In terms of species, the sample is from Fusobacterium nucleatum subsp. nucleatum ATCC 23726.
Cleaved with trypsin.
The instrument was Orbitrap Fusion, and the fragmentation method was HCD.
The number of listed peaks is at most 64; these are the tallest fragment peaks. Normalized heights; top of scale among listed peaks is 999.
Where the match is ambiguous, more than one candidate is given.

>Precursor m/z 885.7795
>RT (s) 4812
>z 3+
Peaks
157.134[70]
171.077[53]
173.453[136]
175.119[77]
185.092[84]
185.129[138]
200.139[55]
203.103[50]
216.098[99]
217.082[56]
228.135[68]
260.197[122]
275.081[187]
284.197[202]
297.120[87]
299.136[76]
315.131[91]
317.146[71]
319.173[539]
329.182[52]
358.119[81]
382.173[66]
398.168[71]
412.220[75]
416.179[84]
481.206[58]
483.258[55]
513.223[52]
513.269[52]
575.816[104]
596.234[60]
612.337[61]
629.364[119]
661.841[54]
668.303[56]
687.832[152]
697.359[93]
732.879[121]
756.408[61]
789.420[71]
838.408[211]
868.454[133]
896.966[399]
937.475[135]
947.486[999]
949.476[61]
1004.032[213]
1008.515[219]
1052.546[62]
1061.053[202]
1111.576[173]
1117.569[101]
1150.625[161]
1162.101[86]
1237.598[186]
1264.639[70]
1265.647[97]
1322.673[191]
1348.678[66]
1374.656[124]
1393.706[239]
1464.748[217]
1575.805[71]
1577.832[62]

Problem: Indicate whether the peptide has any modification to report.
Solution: Yes, methylation on K18.

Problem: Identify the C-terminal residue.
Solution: Arginine, R.

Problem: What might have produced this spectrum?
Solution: GSSTTTNITGGTIAAGDK[Methyl]AVGLYADGSR - 0.90

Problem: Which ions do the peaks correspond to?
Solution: 175.119 is y1, 319.173 is y3, 668.303 is y6, 838.408 is y8, 937.475 is y9, 1008.515 is y10, 1150.625 is y11, 575.816 is y11^2, 1265.647 is y12, 1322.673 is y13, 661.841 is y13^2, 1393.706 is y14, 697.359 is y14^2, 1464.748 is y15, 732.879 is y15^2, 1577.832 is y16, 789.420 is y16^2, 868.454 is y18^2, 896.966 is y19^2, 947.486 is y20^2, 1004.032 is y21^2, 1061.053 is y22^2, 1162.101 is y24^2, 1111.576 is b24^2, 1052.546 is y22-NH3^2, 315.131 is b4-H2O, 416.179 is b5-H2O, 157.134 is int(IA-CO), 185.092 is int(TT-H2O), 185.129 is int(IA), 200.139 is int(NI-CO), 203.103 is int(TT), 216.098 is int(TN), 228.135 is int(NI), 299.136 is int(TTN-H2O), 317.146 is int(TTN), 329.182 is int(TNI)

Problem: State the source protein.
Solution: Autotransporter beta-domain protein (HMPREF0397_1283, D5RDJ8), residues 828 to 855.

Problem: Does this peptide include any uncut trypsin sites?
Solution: Count: 0.

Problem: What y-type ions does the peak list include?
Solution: y1, y3, y6, y8, y9, y10, y11, y12, y13, y14, y15, y16, y18, y19, y20, y21, y22 and y24.

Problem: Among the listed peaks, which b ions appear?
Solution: b24.